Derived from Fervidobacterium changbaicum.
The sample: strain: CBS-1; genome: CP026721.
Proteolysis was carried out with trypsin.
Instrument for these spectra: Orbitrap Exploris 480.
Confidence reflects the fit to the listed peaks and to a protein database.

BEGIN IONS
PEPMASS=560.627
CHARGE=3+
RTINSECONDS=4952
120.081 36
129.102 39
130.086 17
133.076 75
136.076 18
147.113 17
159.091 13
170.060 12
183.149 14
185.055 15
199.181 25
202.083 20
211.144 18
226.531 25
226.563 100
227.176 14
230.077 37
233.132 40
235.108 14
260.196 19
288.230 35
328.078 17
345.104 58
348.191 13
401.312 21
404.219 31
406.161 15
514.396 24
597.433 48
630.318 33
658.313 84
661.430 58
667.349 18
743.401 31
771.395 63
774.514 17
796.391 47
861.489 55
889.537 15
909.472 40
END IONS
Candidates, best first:
- RGESEVIIEEFMIK - 0.90
Modifications: none; Intensity explained: 36%; Bond coverage: 6 of 13; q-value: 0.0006; Protein match: Ribonuclease R (rnr, A0AAE5XC99); Taxon: Fervidobacterium changbaicum
Annotation:
ion	m/z
b6	658.31
b7	771.40
y6	796.39
y7	909.47
y1-H2O	129.10
Imm-F	120.08
a6	630.32
a7	743.40
y2	260.20
y5	667.35
y1-NH3	130.09
y1	147.11
int(EEF)	406.16